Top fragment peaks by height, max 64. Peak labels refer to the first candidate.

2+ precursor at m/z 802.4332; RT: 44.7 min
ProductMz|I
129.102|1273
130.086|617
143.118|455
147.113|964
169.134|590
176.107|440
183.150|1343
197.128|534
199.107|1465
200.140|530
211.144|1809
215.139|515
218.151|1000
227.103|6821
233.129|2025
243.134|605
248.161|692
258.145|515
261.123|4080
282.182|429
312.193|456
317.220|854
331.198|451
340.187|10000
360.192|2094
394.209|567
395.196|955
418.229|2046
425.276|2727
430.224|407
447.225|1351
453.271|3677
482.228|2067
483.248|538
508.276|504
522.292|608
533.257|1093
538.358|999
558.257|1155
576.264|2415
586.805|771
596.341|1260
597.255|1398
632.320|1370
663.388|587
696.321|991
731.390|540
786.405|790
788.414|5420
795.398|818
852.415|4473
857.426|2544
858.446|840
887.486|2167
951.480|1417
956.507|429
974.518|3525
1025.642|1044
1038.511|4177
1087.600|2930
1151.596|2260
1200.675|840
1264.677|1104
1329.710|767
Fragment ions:
- 129.102: y1-H2O
- 130.086: y1-NH3
- 147.113: y1
- 183.150: a2
- 211.144: b2
- 248.161: y2
- 312.193: a3
- 331.198: y3-CH4SO
- 340.187: b3
- 395.196: y3
- 418.229: y4-CH4SO
- 425.276: a4
- 453.271: b4
- 482.228: y4
- 533.257: y5-CH4SO
- 597.255: y5
- 696.321: y6
- 731.390: y7-CH4SO
- 788.414: y8-CH4SO
- 795.398: y7
- 852.415: y8
- 887.486: y9-CH4SO
- 951.480: y9
- 974.518: y10-CH4SO
- 1038.511: y10
- 1087.600: y11-CH4SO
- 1151.596: y11
- 1200.675: y12-CH4SO
- 1264.677: y12
Peptide candidates:
- IPELLSVGVVDSM[+15.9949]TK [very strong, 99%]
Formula: C70H122N16O24S; Explained intensity: 60%; Cleavages seen: 13 of 14; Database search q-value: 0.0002; Protein match: Leukocyte elastase inhibitor A (Serpinb1a, Q9D154); Location: 144-158; Residues whose order the peaks leave open: I1-P2

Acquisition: Material from Mus musculus was analysed. Cartilage digested with hyaluronidase and collagenase, sequential 1 M NaCl then guanidine HCl extraction, SDS-PAGE and trypsin digestion; label-free LC-MS/MS on Q Exactive HF with open search for oxidative PTMs. Experimental condition: strain: C57BL/6; material: knee joint cartilage; health: osteoarthritis (anterior cruciate ligament transection). Proteolysis was carried out with trypsin. The mass spectrometer was Q Exactive HF.